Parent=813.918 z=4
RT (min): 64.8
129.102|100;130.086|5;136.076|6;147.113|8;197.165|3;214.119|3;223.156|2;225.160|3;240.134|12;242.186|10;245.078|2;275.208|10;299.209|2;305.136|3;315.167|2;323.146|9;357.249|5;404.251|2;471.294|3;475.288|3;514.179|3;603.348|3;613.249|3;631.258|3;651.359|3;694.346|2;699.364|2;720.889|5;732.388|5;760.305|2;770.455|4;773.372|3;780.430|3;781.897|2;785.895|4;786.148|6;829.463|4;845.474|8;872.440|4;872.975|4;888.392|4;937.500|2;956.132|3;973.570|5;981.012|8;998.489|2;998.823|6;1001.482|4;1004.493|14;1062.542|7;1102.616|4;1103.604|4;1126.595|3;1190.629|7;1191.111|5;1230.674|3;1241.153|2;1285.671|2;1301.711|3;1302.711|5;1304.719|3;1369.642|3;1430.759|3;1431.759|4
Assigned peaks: y1 (147.11); y2 (275.21); y3 (404.25); y4 (475.29); y5 (603.35); y6 (732.39); y7 (845.47); y8 (973.57); y9 (1102.62); y10 (1230.67); y11 (1301.71); y11++ (651.36); y12 (1430.76); y14++ (829.46); y15++ (872.98); y16++ (937.50); y17++ (981.01); y18++ (1062.54); y19++ (1126.60); y20++ (1191.11); y26+++ (1004.49); b2 (242.19); b3 (299.21); b7 (773.37); b8 (872.44); b9 (1001.48); y1-H2O (129.10); y1-NH3 (130.09); b2-NH3 (225.16); immonium Y (136.08); y11 13C (1302.71); y12 13C (1431.76)
Ranking: {"LKGTEDEVEKYSESVKEAQEKLEQAEKK": "very strong"}
PTMs: none
Intensity explained: 68%
Taxon: Homo sapiens

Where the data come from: This sample is of Homo sapiens origin. The sample: clinical group: histologically normal; time: fetal; material: heart; extract: basic reversed-phase peptide fractionation; method: basic reversed-phase fractionation, LTQ Orbitrap Elite; fraction: 22. Protease used: trypsin. Fragmentation by HCD.